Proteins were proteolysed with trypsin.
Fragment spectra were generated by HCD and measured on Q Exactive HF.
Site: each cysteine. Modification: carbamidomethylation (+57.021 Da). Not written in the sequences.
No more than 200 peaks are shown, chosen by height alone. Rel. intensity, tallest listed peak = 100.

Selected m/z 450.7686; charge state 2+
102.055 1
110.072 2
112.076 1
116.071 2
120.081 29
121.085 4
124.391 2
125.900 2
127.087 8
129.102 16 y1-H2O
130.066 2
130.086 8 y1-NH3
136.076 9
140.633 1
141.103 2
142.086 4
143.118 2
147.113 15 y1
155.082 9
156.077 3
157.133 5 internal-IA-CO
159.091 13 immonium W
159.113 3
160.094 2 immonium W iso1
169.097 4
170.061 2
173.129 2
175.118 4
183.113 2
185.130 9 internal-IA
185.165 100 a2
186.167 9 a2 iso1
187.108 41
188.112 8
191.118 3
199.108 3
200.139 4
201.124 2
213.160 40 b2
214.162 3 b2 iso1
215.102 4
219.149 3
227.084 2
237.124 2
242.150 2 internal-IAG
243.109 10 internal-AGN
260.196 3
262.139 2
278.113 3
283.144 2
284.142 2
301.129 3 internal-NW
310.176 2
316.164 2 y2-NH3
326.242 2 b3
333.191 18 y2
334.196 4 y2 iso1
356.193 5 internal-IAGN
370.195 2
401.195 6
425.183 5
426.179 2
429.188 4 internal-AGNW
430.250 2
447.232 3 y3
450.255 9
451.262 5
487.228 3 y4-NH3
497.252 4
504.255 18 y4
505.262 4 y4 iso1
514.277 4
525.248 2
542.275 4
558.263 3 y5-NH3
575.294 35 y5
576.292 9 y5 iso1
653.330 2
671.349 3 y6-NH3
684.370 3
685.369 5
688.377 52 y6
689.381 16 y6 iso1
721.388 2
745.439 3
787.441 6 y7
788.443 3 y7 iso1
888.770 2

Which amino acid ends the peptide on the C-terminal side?
That is lysine (K).

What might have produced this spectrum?
- LVIAGNWK (99%)